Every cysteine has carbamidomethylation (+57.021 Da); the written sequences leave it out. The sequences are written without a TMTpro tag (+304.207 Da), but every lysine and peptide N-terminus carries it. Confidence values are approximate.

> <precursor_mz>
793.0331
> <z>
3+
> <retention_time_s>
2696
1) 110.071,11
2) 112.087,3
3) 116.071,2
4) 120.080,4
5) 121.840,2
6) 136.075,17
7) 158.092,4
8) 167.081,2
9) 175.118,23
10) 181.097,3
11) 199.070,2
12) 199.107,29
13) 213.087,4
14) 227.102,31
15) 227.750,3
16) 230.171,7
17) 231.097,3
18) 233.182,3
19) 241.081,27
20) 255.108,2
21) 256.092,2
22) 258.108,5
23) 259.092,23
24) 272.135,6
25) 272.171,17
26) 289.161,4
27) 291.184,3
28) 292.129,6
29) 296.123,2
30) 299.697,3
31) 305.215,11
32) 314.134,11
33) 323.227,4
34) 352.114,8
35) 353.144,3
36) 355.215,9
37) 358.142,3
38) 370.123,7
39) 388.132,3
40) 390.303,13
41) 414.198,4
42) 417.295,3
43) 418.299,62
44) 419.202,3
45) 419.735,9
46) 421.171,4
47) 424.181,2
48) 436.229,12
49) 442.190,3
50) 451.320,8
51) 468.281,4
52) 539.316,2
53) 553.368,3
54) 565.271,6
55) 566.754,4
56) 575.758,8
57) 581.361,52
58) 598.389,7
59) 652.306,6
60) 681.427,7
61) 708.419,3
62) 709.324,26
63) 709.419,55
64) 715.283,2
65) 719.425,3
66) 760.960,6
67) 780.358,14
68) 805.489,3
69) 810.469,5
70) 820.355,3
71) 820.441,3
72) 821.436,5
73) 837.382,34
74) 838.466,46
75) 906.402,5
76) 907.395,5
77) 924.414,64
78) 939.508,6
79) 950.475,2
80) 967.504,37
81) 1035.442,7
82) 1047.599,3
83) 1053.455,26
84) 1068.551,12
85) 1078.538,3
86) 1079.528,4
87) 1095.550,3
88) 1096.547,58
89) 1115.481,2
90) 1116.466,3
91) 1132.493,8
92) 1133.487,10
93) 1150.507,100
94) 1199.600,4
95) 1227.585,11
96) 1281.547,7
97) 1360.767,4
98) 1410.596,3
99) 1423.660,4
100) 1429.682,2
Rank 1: IYQEEEMPESGAGSEFNR - confident
Monoisotopic mass: 2376.0864 Da | Error: -3.8 ppm | Intensity explained: 84% | Bond coverage: 17 of 17 | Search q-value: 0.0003 | From protein: General transcription factor IIF subunit 1 (GTF2F1, P35269) | Residues: 56-73 | Species: Homo sapiens | Neutral mass: 2376.077 Da
Peak identities: y11 = 1150.507 | y9 = 924.414 | b1 = 418.299 | b6 = 1096.547 | b3 = 709.419 | b2 = 581.361 | b4 = 838.466 | b5 = 967.504 | y8 = 837.382 | internal PE = 227.102 | internal PE-CO = 199.107 | internal EE-H2O = 241.081 | y10 = 1053.455 | y6 = 709.324 | y1 = 175.118 | internal EE = 259.092 | imm Y = 136.075 | y7 = 780.358 | a1 = 390.303 | a6 = 1068.551 | y3 = 436.229 | b7 = 1227.585 | internal PES = 314.134 | cleaved tag = 305.215 | y11-NH3 = 1133.487 | y11++ = 575.758 | y11-H2O = 1132.493 | y12 = 1281.547 | internal EEE-H2O = 370.123 | y10-H2O = 1035.442 | a3 = 681.427 | internal YQ = 292.129 | y5 = 652.306 | a5 = 939.508 | y2-NH3 = 272.135 | y4 = 565.271 | a4 = 810.469 | y9-NH3 = 907.395 | internal QE = 258.108 | b4-NH3 = 821.436 | y9-H2O = 906.402 | imm F = 120.080 | y11-H2O++ = 566.754 | y1-NH3 = 158.092 | y2 = 289.161 | internal YQE = 421.171 | b6-NH3 = 1079.528 | a2 = 553.368 | imm R-NH3 = 112.087 | internal EE-CO = 231.097 | y13 = 1410.596 | internal EEE = 388.132 | y8-NH3 = 820.355 | internal EMP = 358.142 | internal PESGA = 442.190 | b6-H2O = 1078.538 | internal PES-H2O = 296.123 | b5-NH3 = 950.475

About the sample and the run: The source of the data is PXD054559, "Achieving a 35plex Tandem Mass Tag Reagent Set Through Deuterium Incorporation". The sample was obtained from Homo sapiens. Conditions of this sample: material: cells. Digestion: trypsin. Fragmentation: HCD.